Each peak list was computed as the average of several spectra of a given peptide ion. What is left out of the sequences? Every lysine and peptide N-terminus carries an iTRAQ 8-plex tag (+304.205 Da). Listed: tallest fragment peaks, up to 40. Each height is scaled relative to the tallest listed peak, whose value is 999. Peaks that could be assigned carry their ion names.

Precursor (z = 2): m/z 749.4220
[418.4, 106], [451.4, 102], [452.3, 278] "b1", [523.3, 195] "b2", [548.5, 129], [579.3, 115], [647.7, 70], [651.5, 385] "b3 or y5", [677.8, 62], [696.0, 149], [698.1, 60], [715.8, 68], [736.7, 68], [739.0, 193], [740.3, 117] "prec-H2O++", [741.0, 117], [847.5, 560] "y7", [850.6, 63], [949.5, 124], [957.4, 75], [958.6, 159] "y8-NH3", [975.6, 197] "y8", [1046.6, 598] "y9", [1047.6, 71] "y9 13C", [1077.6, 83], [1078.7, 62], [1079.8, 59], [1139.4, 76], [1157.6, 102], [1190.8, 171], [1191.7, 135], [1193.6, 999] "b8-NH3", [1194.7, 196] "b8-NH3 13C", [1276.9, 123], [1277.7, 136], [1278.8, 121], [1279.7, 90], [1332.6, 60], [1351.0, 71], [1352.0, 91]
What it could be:
#1 FAQPVYEAIR	confident, 98%
Mods: only the fixed ones
Formula: C63[13C]7H108N17[15N]O18
Monoisotopic mass: 1496.8294 Da
Bond coverage: 3 of 9
Species: Arabidopsis thaliana

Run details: The sample analysed here came from Arabidopsis thaliana. The fragmentation method was CID. MS2 resolution: low (0.5 m/z tolerance).